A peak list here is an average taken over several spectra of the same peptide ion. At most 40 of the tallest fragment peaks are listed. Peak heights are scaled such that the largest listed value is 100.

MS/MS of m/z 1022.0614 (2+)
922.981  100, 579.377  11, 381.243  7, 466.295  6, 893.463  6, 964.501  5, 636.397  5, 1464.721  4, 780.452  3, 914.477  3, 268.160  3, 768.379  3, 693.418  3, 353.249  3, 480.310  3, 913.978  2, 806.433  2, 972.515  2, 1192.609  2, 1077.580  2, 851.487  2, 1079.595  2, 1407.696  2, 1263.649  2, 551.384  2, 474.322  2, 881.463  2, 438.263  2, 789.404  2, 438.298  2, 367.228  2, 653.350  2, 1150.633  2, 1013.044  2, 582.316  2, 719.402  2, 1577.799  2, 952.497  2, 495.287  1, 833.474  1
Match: VVPGLIGGSADLASSNMTLLK
Conf.: near certain
Formula: C89H155N23O29S; Calculated monoisotopic mass: 2042.1082 Da; Share of listed intensity explained: 93%; Bond coverage: 14 of 20; Protein match: Transketolase, chloroplastic (Q7SIC9); Protein's organism: Zea mays; Stretches of unproven order: P3-L5, N16-M17, T18-K21
Peak assignments:
922.981  100 (y19++), 579.377  11 (b6+), 381.243  7 (int(PGLI)), 466.295  6 (b5+), 893.463  6 (y8+), 964.501  5 (y9+), 636.397  5 (b7+), 1464.721  4 (y15+), 780.452  3 (b9+), 914.477  3 (y19-H2O++ isotope), 268.160  3 (int(PGL)), 768.379  3 (n/a), 693.418  3 (b8+), 353.249  3 (n/a), 480.310  3 (n/a), 913.978  2 (y19-H2O++), 806.433  2 (y7+), 972.515  2 (y20++), 1192.609  2 (y11+), 1077.580  2 (y10+), 851.487  2 (b10+), 1079.595  2 (b12+), 1407.696  2 (y14+), 1263.649  2 (y12+), 551.384  2 (a6+), 474.322  2 (y4+), 881.463  2 (n/a), 438.263  2 (int(PGLIG)), 789.404  2 (y16++), 438.298  2 (a5+), 367.228  2 (int(VPGL)), 653.350  2 (n/a), 1150.633  2 (b13+), 1013.044  2 (parent-H2O++), 582.316  2 (n/a), 719.402  2 (y6+), 1577.799  2 (y16+), 952.497  2 (n/a), 495.287  1 (int(PGLIGG)), 833.474  1 (b10-H2O+)

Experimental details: Species of origin: Zea mays. Fragmentation | CID.